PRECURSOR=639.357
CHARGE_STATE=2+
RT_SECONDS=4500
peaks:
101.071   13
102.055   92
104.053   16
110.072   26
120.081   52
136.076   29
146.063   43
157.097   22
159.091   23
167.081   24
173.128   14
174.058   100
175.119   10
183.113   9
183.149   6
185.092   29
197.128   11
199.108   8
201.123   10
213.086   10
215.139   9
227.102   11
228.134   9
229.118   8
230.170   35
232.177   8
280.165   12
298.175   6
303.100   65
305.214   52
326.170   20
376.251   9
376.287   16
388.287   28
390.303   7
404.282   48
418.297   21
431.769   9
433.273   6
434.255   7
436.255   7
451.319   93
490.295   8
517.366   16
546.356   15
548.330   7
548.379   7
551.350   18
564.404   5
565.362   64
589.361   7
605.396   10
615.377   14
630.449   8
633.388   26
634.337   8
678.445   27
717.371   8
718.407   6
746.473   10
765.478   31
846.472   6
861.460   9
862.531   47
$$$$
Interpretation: [+42.0106]-MEIPSLNK[+304.2071]
Est. probability: 99%
Modified residues: acetylation on the N-terminus and a TMTpro tag on K8
Molecular formula: C50[13C]7H97N11[15N]2O17S
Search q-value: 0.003
Residues the ladder does not order: none
Marked peaks:
* 102.055 = immonium E
* 104.053 = immonium M
* 146.063 = a1
* 174.058 = b1
* 280.165 = int. IPS-H2O
* 298.175 = int. IPS
* 303.100 = b2
* 305.214 = intact tag
* 431.769 = y5^2
* 451.319 = y1
* 548.330 = y2-NH3
* 565.362 = y2
* 678.445 = y3
* 765.478 = y4
* 862.531 = y5

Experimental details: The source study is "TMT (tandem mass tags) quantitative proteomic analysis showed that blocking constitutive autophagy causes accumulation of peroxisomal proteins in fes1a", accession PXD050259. The analysed material came from Arabidopsis thaliana. The sample: material: seedlings; medium: MS solid medium. Proteins were proteolysed with trypsin. The instrument was Q Exactive HF, and the fragmentation method was HCD.